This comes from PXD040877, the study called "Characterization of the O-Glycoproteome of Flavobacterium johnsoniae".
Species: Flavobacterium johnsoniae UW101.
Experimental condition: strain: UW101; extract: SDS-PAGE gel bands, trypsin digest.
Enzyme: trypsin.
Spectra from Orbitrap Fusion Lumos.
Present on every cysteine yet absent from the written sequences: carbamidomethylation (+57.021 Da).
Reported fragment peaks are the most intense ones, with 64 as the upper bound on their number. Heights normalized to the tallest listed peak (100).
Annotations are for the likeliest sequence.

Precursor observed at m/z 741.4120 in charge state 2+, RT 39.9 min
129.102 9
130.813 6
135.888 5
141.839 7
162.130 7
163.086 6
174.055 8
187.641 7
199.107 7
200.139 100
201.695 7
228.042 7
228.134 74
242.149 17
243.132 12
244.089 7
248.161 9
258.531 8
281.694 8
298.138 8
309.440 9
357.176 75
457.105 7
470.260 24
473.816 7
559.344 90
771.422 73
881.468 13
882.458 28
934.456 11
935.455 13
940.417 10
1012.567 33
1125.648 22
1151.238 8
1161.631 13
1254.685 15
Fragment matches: 248.161 y2+ +TK | 559.344 y5+ +PTI | 771.422 y7+ +PD | 1012.567 y9+ +LQ | 1125.648 y10+ +I | 1254.685 y11+ +E | 228.134 b2+ +NI | 357.176 b3+ +E | 470.260 b4+ +I | 129.102 y1-H2O+ | 881.468 y8-H2O+ | 882.458 y8-NH3+ | 200.139 a2+ | 199.107 int PT | 242.149 int LQ | 243.132 int IE
ID: NIEILQPDPTITK, 0.99
Modifications: none
Backbone bonds with an ion: 6 of 12
Source protein: IPT/TIG domain-containing protein (Fjoh_3865, A5FD48)
Organism: Flavobacterium johnsoniae